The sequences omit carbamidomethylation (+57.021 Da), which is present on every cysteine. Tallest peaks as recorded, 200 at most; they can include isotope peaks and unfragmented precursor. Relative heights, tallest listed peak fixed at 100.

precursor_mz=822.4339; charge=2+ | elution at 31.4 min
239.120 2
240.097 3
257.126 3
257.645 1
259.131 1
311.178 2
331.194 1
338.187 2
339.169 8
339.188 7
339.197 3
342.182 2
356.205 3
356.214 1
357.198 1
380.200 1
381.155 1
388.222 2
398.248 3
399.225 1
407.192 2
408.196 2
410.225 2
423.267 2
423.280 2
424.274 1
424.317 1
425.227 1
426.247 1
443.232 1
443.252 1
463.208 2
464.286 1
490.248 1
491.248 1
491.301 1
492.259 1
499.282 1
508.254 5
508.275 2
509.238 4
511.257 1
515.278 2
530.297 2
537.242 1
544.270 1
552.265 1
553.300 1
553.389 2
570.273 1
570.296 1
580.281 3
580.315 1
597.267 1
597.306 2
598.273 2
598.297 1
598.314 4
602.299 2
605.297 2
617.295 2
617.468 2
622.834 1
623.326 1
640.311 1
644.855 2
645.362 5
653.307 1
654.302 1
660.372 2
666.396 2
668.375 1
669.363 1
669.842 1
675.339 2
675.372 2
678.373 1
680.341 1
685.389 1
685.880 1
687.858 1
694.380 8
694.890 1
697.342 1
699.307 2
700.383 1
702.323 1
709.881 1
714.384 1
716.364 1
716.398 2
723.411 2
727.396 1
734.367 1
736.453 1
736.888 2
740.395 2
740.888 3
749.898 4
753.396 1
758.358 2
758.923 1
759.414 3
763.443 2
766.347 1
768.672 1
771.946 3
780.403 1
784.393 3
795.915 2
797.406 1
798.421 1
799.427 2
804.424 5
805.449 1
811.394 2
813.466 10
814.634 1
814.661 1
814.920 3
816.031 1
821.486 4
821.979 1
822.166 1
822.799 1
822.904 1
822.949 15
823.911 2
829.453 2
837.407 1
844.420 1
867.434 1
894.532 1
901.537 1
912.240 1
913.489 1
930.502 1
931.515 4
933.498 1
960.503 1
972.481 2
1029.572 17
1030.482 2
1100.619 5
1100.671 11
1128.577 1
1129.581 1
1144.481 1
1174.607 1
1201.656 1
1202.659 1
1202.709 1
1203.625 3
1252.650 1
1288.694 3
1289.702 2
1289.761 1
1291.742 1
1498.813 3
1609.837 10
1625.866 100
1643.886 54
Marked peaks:
| m/z | ion |
|---|---|
| 423.27 | y3 +YLK |
| 666.40 | y5 +DK |
| 829.45 | y6 +Y |
| 930.50 | y7 +T |
| 1029.57 | y8 +V |
| 515.28 | y8^2 |
| 1100.62 | y9 +A |
| 1201.66 | y10 +T |
| 1288.69 | y11 +S |
| 644.86 | y11^2 |
| 694.38 | y12^2 +V |
| 257.13 | b2 +QQ |
| 443.23 | b4 +VS |
| 544.27 | b5 +T |
| 714.38 | b7 +AV |
| 913.49 | y7-NH3 |
| 685.39 | y12-H2O^2 |
| 685.88 | y12-NH3^2 |
| 1498.81 | y13-NH3 |
| 749.90 | y13-NH3^2 |
| 239.12 | b2-H2O |
| 240.10 | b2-NH3 |
| 338.19 | b3-H2O |
| 339.17 | b3-NH3 |
| 597.31 | b6-H2O |
| 598.27 | b6-NH3 |
| 798.42 | b8-NH3 |
| 960.50 | b9-H2O |
| 1203.63 | b11-H2O |
| 602.30 | b11-H2O^2 |
| 740.40 | b13-H2O^2 |
| 740.89 | b13-NH3^2 |
| 1643.89 | p |
| 1202.66 | y10 isotope |
| 1289.70 | y11 isotope |
Top candidate: QQVSTAVTYDKYLK (secure, 99%)
Modifications: none; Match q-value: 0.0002; Protein's organism: Arabidopsis thaliana

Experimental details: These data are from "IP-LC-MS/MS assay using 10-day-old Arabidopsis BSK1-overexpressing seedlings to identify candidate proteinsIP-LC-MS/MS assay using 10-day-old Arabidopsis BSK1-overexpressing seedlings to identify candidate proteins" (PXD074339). Sample source (organism): Arabidopsis thaliana. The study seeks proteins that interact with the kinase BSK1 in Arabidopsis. Sample details: material: seedlings; time: 10 days; extract: anti-GFP immunoprecipitation. Proteins were cut into peptides with trypsin. How were the spectra acquired? On timsTOF Pro, using CID.